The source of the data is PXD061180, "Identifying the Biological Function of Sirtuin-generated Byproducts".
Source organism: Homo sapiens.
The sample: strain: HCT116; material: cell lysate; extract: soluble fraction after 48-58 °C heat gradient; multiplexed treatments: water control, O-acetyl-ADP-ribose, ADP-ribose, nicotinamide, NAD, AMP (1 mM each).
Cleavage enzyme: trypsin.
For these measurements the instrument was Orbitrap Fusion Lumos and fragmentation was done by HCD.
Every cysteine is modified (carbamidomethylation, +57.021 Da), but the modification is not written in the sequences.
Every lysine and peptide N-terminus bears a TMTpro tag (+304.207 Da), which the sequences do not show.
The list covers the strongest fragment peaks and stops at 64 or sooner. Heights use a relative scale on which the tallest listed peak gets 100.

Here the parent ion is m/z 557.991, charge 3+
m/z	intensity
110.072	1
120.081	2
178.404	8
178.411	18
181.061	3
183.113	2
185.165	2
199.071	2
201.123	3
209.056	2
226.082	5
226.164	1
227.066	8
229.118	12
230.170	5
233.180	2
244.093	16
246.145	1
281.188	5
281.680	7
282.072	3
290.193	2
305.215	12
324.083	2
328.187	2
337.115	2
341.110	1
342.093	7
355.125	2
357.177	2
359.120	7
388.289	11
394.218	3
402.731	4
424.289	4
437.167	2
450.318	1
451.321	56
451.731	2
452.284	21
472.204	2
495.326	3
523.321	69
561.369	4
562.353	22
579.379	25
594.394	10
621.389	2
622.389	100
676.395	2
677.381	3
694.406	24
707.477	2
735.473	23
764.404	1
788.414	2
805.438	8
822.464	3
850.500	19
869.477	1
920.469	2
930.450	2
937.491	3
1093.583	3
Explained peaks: 622.389: b3+; 523.321: b2+; 451.321: y1+; 579.379: y2+; 694.406: y3+; 735.473: b4+; 562.353: y2-NH3+; 452.284: b1+; 850.500: b5+; 244.093: internal DQ; 229.118: internal LD; 305.215: intact tag; 594.394: a3+; 805.438: y4-NH3+; 359.120: internal DQD; 281.680: y2-NH3++; 402.731: y4-H2O++; 424.289: a1+; 561.369: y2-H2O+; 495.326: a2+; 937.491: y5+; 822.464: y4+; 677.381: y3-NH3+; 201.123: internal LD-CO; 1093.583: b7+; 328.187: internal VLD; 120.081: imm(F); 707.477: a4+; 357.177: internal LDQ; 676.395: y3-H2O+; 920.469: y5-NH3+; 472.204: internal LDQD; 290.193: y2++; 226.164: y1++
Peptide: FAVLDQDQK (confident)
Formula: C63[13C]14H124N14[15N]4O22 | Intensity explained: 82% | Bonds covered: 8 of 8 | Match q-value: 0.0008 | Protein: Adenosine kinase (ADK, P55263) | Organism: Homo sapiens | Measured neutral mass: 1670.951 Da | Cleavage: one end was not made by the enzyme